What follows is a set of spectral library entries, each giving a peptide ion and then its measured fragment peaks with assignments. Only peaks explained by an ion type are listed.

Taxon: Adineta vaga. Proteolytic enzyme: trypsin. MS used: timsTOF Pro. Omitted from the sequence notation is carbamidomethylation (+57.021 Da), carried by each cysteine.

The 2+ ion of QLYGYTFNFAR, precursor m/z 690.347
224.139	6	b2-H2O
242.150	16	b2
393.225	8	y3
405.211	10	b3
445.208	21	b4-NH3
507.268	26	y4
654.334	20	y5
681.339	72	p-H2O(2+)
755.384	93	y6
918.443	28	y7
975.467	100	y8
1138.530	74	y9
ID confidence: very high, 99%

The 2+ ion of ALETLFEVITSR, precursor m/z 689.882
243.134	1	int LE
245.125	2	y2-NH3
261.159	1	int LF
286.177	3	a3
296.158	1	b3-H2O
314.169	7	b3
344.182	8	y6-NH3(2+)
346.172	3	y3-NH3
363.201	13	y3
376.185	4	int FEV
397.209	15	b4-H2O
415.220	12	b4
476.283	17	y4
491.251	2	int ETLF
500.309	3	a5
510.291	8	b5-H2O
528.308	6	b5
558.333	2	y5-NH3
575.351	42	y5
654.355	1	y11(2+)
657.368	3	b6-H2O
675.371	5	b6
681.378	2	p-NH3(2+)
681.880	2	p-NH3(2+) 13C
686.379	5	y6-H2O
704.394	58	y6
804.418	3	b7
834.434	1	y7-NH3
851.461	100	y7
964.545	31	y8
1047.587	3	y9-H2O
1065.595	35	y9
1176.624	5	y10-H2O
1194.642	23	y10
ID confidence: very high, 99%

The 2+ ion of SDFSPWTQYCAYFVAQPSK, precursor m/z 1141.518
284.138	21	int PW
313.184	13	y3-H2O
331.199	96	y3
350.131	9	b3
395.140	7	int YCA
437.166	37	b4
442.225	9	y4-NH3
459.258	37	y4
530.293	64	y5
534.224	17	b5
629.361	30	y6
702.287	12	b6-H2O
720.300	60	b6
803.329	9	b7-H2O
821.348	55	b7
914.926	13	y15-NH3(2+)
923.437	100	y15(2+)
931.390	10	b8-H2O
949.412	43	b8
966.946	11	y16(2+)
967.455	22	y16(2+) 13C
1132.510	10	p-H2O(2+)
1132.997	20	p-NH3(2+)
1333.632	11	y11
ID confidence: high, 95%